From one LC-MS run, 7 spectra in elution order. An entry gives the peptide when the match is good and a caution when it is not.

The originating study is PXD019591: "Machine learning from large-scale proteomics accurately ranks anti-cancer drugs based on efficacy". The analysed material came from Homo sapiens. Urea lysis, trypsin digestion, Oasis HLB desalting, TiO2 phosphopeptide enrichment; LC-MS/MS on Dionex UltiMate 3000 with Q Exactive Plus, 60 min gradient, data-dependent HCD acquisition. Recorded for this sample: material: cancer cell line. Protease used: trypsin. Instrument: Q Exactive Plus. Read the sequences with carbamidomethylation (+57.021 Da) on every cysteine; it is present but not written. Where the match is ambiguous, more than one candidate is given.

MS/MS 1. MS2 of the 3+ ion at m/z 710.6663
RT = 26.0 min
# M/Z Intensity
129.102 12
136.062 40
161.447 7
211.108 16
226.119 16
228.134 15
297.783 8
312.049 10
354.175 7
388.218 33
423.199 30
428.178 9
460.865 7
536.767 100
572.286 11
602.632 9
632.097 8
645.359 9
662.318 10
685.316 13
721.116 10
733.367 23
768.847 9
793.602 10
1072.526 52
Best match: VQPQQS(ph)PAAAPGGTDEKPSGK 0.90
What each peak is:
y4: 388.22
y6: 645.36
y11: 1072.53
y11++: 536.77
y12++: 572.29
b2: 228.13
y1-H2O: 129.10
b2-NH3: 211.11
QP internal: 226.12
QPQ internal: 354.18
PGGTD internal: 428.18

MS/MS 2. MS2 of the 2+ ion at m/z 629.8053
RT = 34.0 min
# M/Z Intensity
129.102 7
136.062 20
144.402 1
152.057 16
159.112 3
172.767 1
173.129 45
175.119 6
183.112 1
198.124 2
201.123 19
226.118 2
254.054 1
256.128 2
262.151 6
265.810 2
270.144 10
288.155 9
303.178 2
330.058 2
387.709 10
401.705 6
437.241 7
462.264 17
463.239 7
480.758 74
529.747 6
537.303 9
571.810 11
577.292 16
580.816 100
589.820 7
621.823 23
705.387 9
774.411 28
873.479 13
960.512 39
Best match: SLSVS(ph)KDSISR 0.99
What each peak is:
y1: 175.12
y2: 262.15
y4: 462.26
y5: 577.29
y6: 705.39
y9++: 529.75
b2: 201.12
b3: 288.16
y7-H3PO4: 774.41
y7-H3PO4++: 387.71
y8-H3PO4: 873.48
y8-H3PO4++: 437.24
y9-H3PO4: 960.51
y9-H3PO4++: 480.76
y10-H3PO4++: 537.30
b2-H2O: 183.11
b3-H2O: 270.14
a2: 173.13
precursor-H3PO4++: 580.82

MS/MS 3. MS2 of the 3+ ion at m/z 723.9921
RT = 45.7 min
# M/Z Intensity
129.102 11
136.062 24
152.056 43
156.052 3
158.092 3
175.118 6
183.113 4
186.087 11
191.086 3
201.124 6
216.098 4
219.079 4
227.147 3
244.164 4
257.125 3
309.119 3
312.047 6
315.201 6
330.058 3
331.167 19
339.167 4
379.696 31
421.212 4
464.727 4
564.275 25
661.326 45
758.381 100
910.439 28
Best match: LSMSQGAVANANST(ph)PPPYER 0.80 / LSMSQGAVANANS(ph)TPPPYER 0.05
What each peak is (best match):
y1: 175.12
y4: 564.28
y5: 661.33
y5++: 331.17
y6: 758.38
y6++: 379.70
b2: 201.12
y1-NH3: 158.09
y7-H3PO4++: 421.21
y8-H3PO4++: 464.73
b2-H2O: 183.11
QG internal: 186.09
SM-CO internal: 191.09
SQ internal: 216.10
SM internal: 219.08
QGA internal: 257.13

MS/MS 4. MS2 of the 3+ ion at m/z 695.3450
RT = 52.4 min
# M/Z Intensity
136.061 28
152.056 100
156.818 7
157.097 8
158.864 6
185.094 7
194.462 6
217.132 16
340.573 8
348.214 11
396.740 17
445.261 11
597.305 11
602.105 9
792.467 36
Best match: PFS(ph)PPVTSNTSPPPAAPLAR 0.25 / PFSPPVTSNTS(ph)PPPAAPLAR 0.25 / PFSPPVTS(ph)NTSPPPAAPLAR 0.05 / anything else 0.45
What each peak is (best match):
y7++: 348.21
y8: 792.47
y8++: 396.74
y9++: 445.26
a2: 217.13

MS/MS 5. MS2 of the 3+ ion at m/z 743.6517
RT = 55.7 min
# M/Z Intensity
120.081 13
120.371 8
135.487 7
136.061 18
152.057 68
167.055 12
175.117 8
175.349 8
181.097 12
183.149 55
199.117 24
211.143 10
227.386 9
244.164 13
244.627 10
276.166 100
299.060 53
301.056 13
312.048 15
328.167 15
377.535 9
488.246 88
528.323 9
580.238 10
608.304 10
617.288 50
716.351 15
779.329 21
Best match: PLPTFPTSECTS(ph)DVEPDTR 0.45 / PLPTFPTSECT(ph)SDVEPDTR 0.15 / PLPT(ph)FPTSECTSDVEPDTR 0.15 / PLPTFPTS(ph)ECTSDVEPDTR 0.10 / anything else 0.15
What each peak is (best match):
y1: 175.12
y2: 276.17
y4: 488.25
y4++: 244.63
y5: 617.29
y6: 716.35
b2: 211.14
a2: 183.15
immonium F: 120.08

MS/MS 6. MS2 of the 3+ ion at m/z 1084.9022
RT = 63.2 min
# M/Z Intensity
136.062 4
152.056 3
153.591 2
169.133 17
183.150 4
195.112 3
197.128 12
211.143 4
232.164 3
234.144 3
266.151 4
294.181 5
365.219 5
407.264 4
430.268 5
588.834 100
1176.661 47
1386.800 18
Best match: PADTPPAPS(ph)PPPTPAPVPVPLPPSTPAPVPVSK 0.25 / PADT(ph)PPAPSPPPTPAPVPVPLPPSTPAPVPVSK 0.20 / PADTPPAPSPPPT(ph)PAPVPVPLPPSTPAPVPVSK 0.10 / anything else 0.45
What each peak is (best match):
y2: 234.14
y4: 430.27
y12: 1176.66
y12++: 588.83
y14: 1386.80
PV-CO internal: 169.13
PL-CO internal: 183.15
PP internal: 195.11
PV internal: 197.13
PL internal: 211.14
PPA internal: 266.15
PVP internal: 294.18
PAPV internal: 365.22
PVPL internal: 407.26

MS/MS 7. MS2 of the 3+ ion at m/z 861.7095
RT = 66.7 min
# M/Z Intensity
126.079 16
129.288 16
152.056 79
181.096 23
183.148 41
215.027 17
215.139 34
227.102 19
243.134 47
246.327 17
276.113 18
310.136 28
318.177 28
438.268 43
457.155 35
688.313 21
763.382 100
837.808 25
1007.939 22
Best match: no peptide assigned